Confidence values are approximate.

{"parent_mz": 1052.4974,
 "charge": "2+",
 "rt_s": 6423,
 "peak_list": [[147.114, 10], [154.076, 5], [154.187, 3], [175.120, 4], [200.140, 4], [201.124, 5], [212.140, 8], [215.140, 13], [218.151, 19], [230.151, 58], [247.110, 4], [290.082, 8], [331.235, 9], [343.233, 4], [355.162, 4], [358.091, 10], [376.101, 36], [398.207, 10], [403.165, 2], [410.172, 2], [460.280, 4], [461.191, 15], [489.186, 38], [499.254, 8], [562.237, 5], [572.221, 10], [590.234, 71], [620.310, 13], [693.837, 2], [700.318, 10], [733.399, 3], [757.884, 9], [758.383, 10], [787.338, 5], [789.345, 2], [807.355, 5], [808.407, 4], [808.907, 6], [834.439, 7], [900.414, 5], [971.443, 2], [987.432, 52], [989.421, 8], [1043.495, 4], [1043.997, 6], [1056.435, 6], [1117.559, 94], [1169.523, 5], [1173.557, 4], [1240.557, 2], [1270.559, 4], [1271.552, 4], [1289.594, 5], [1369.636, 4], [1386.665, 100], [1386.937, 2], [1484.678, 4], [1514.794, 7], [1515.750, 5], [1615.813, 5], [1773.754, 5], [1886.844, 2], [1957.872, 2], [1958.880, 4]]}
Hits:
#1 C[Pyro-carbamidomethyl]TMLTKPGDPGETIC[Carbamidomethyl]EIAK (medium)
Neutral mass: 2102.980 Da
Peak labels: 147.114 (y1), 218.151 (y2), 331.235 (y3), 460.280 (y4), 620.310 (y5), 733.399 (y6), 834.439 (y7), 1117.559 (y10), 1386.665 (y13), 693.837 (y13^2+), 757.884 (y14^2+), 1615.813 (y15), 808.407 (y15^2+), 376.101 (b3), 489.186 (b4), 590.234 (b5), 987.432 (b9), 1270.559 (b12), 1484.678 (b14), 1773.754 (b16), 1886.844 (b17), 1957.872 (b18), 200.140 (y2-18), 201.124 (y2-17), 1369.636 (y13-17), 358.091 (b3-18), 572.221 (b5-18), 700.318 (b6-18), 461.191 (a4), 562.237 (a5), 1043.495 (precursor-18^2+), 212.140 (internal TK-18), 215.140 (internal LT), 230.151 (internal TK), 290.082 (internal C[Carbamidomethyl]E), 343.233 (internal LTK), 398.207 (internal KPGD), 403.165 (internal IC[Carbamidomethyl]E), 758.383 (y14^2+ 13C), 808.907 (y15^2+ 13C), 1043.997 (precursor-18^2+ 13C), 1271.552 (b12 13C), 1958.880 (b18 13C)

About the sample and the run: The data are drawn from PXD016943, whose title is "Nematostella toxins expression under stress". This one is from Nematostella vectensis. Proteins were cut into peptides with trypsin. Peptides were fragmented with HCD and the spectra were recorded on Q Exactive.